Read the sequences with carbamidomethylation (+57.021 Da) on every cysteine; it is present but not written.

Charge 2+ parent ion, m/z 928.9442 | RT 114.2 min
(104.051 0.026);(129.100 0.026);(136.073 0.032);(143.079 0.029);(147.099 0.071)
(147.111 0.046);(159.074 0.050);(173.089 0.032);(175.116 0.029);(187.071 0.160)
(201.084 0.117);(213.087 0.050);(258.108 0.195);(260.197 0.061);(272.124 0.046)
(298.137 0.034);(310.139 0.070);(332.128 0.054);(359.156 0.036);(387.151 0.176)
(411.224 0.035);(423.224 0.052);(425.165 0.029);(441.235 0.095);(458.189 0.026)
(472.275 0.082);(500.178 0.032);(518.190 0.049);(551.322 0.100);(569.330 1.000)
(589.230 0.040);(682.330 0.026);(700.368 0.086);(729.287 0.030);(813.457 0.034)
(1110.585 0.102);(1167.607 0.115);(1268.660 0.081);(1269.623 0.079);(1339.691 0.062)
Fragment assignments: 147.11 is y1 +K | 260.20 is y2 +L | 472.28 is y4 +PD | 569.33 is y5 +P | 700.37 is y6 +M | 813.46 is y7 +L | 1110.59 is y10 +PAE | 1167.61 is y11 +G | 1268.66 is y12 +T | 1339.69 is y13 +A | 187.07 is b2 +DA | 258.11 is b3 +A | 387.15 is b4 +E | 518.19 is b5 +M | 589.23 is b6 +A | 551.32 is y5-18 | 500.18 is b5-18 | 729.29 is b8-18 | 159.07 is a2 | 359.16 is a4 | 213.09 is int PD | 272.12 is int AAE | 310.14 is int PPD | 332.13 is int AEM | 411.22 is int PAEL | 423.22 is int PPDL | 104.05 is immonium M
Possible sequences:
1) DAAEMATGPAELMPPDLK [almost certain]
Modifications: none | Theoretical neutral mass: 1855.8696 Da | Explained intensity: 82% | Bond coverage: 13 of 17 | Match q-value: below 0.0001 | Taxon: Chlamydomonas reinhardtii | Residues whose order the peaks leave open: D1-A2, P9-E11, P15-D16

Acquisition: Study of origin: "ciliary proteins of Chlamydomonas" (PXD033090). Sampled organism(s): Chlamydomonas reinhardtii. Recorded for this sample: strain: 21gr (CC-1690, mt+); genotype: wild type; material: cilia. The peptides come from proteins digested with trypsin. The instrument was Q Exactive HF, and the fragmentation method was HCD.